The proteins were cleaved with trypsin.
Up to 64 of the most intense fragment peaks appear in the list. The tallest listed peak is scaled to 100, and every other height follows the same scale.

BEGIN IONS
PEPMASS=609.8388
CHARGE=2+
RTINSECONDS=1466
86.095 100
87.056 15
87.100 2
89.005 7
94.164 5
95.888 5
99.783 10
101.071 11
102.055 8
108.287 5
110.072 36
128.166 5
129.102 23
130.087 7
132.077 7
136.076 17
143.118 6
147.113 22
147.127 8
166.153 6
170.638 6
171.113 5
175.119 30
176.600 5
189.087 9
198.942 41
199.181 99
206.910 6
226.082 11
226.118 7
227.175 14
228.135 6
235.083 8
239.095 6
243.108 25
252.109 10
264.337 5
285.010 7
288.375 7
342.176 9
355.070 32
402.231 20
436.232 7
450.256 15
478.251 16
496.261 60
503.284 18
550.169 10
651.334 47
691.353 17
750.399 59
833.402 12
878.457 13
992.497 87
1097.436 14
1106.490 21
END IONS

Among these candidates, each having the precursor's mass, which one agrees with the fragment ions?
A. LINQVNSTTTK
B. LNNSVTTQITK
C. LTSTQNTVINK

The answer is LINQVNSTTTK, option A.

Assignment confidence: confident
Annotation:
86.095,L/I immonium
199.181,a2
992.497,y9
750.399,y7
651.334,y6
243.108,internal NQ
129.102,y1-H2O
147.113,y1
450.256,y4
87.056,N immonium
227.175,b2
878.457,y8
101.071,Q immonium
189.087,internal ST
342.176,internal NQV
130.087,y1-NH3
228.135,internal IN